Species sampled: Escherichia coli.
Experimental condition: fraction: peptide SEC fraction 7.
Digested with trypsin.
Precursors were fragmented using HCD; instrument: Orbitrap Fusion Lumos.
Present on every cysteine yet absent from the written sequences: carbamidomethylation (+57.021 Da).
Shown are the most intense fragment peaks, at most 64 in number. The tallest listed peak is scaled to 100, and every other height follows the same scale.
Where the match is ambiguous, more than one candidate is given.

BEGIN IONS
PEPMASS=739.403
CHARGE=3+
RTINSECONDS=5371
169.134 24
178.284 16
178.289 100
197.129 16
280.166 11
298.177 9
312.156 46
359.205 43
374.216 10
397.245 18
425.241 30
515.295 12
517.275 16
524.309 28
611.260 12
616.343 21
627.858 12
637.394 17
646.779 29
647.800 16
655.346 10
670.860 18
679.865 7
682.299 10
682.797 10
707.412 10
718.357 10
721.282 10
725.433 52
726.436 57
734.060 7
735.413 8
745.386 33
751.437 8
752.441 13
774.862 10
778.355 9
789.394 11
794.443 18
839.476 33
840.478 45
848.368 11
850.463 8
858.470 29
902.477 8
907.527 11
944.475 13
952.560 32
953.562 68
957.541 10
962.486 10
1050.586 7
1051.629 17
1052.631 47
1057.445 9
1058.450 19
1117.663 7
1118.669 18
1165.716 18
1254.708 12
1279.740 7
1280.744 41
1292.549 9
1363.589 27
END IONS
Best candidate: IFTEDGVSIPVTVIEVE[Methyl]ANR[Methyl] (about even, 40%)
Measured neutral mass: 2215.187 Da
Interpreted peaks:
374.216	y3
517.275	y4
616.343	y5
627.858	y11 2+
745.386	y6
858.470	y7
944.475	b9-H2O
957.541	y8
962.486	b9
1254.708	y11